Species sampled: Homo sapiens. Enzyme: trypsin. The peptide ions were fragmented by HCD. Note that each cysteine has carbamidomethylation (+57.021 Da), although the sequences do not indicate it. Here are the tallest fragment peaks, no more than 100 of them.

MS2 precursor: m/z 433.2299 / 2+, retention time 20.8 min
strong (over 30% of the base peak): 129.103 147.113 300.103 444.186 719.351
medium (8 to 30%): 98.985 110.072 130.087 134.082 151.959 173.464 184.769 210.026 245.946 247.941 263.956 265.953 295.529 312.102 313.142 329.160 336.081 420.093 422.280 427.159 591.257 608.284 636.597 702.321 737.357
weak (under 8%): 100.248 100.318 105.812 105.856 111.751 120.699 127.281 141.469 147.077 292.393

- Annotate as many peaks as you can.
  147.113	y1
422.280	y3
329.160	b3
444.186	b4
591.257	b5
719.351	b6
129.103	y1-H2O
130.087	y1-NH3
427.159	b4-NH3
702.321	b6-NH3

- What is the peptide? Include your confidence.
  {"RGDDFKK": "85%"}

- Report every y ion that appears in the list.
  y1 and y3.